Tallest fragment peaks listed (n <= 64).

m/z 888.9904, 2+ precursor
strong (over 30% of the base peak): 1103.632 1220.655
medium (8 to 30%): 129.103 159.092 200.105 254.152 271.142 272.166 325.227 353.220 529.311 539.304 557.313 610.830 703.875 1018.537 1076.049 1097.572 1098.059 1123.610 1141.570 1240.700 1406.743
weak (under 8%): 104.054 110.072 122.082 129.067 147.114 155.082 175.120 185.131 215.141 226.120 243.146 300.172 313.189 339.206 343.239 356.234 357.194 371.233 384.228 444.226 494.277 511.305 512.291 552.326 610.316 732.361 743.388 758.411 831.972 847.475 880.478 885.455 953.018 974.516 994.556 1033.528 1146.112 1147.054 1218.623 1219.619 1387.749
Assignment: LGTVWPEFTNTVLATK
Probability: 0.90
Modifications: none | Molecular formula: C83H129N19O24 | Theoretical neutral mass: 1775.9458 Da | Mass error: +11.5 ppm | Explained intensity: 45% | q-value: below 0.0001 | Organism: Acididesulfobacillus acetoxydans
Marked peaks: y_1-H2O = 129.103, y_1 = 147.114, W immonium = 159.092, internal LA = 185.131, b_3-H2O = 254.152, b_3 = 272.166, a_4 = 343.239, b_4-H2O = 353.220, b_4 = 371.233, internal GTVW = 444.226, b_5-H2O = 539.304, b_5 = 557.313, y_11^2 = 610.830, y_12^2 = 703.875, p-NH3^2 = 880.478, y_9 = 994.556, y_10 = 1123.610, y_11 = 1220.655, y_12 = 1406.743
Looks chimeric with: AGAALMDMEFLQFHPTAIHLAGAPR, charge 3, m/z 889.11; its peaks: b_2 = 129.067, y_1 = 175.120, b_3 = 200.105, b_4 = 271.142, b_5 = 384.228, y_12 = 1240.700

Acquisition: This sample is of Acididesulfobacillus acetoxydans origin. Sample conditions: strain: DSM 29876; material: cells; medium: anoxic basal medium with glycerol and yeast extract; time: mid-exponential phase; treatment: nitrate as electron acceptor (20 mM nitrate). For digestion, trypsin was used. Spectra were recorded on Orbitrap Exploris 480 using HCD fragmentation.